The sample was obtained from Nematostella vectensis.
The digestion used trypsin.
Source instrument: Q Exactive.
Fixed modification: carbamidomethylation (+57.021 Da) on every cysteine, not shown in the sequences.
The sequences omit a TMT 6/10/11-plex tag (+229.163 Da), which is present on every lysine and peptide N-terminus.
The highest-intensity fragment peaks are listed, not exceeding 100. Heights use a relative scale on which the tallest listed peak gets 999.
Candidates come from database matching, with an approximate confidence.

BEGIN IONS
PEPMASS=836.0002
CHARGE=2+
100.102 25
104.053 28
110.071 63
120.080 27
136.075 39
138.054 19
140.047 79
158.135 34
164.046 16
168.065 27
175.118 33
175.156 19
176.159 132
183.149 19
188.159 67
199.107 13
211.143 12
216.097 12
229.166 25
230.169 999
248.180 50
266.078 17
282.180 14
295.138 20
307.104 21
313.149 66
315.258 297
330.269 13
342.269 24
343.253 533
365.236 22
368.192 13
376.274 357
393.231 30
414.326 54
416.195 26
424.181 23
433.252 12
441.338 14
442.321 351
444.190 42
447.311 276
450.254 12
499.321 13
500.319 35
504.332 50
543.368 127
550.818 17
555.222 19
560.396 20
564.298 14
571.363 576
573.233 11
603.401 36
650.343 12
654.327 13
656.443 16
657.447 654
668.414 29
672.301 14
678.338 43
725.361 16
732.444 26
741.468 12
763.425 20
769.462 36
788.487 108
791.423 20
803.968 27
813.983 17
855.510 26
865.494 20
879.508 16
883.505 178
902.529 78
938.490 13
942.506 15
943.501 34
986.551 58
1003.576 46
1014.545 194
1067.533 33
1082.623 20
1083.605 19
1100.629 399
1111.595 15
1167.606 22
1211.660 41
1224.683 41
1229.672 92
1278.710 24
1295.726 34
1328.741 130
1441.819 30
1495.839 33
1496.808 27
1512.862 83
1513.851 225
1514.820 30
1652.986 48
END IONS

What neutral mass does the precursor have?
The calculation (m/z − 1.00728) × 2 returns 1669.986 Da.

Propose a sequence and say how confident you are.
IVEPTNMPIAK
Certainty: 0.99

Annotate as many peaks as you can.
376.274 y1; 447.311 y2; 560.396 y3; 657.447 y4; 788.487 y5; 902.529 y6; 1003.576 y7; 1100.629 y8; 550.818 y8^2; 1229.672 y9; 1328.741 y10; 343.253 b1; 442.321 b2; 571.363 b3; 668.414 b4; 769.462 b5; 883.505 b6; 1014.545 b7; 1111.595 b8; 1224.683 b9; 1295.726 b10; 986.551 y7-NH3; 1082.623 y8-H2O; 1083.605 y8-NH3; 1211.660 y9-H2O; 865.494 b6-H2O; 315.258 a1; 414.326 a2; 543.368 a3; 741.468 a5; 855.510 a6; 183.149 int. PI-CO; 199.107 int. PT; 211.143 int. PI; 216.097 int. TN; 282.180 int. PIA; 295.138 int. PTN-H2O; 313.149 int. PTN; 444.190 int. PTNM; 654.327 int. PTNMPI; 104.053 immonium M; 230.169 cleaved tag

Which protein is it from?
Beta-ureidopropionase (NEMVEDRAFT_v1g211696, A7SG03), residues 80 to 90.

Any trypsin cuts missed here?
None were missed.

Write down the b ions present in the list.
b1, b2, b3, b4, b5, b6, b7, b8, b9 and b10.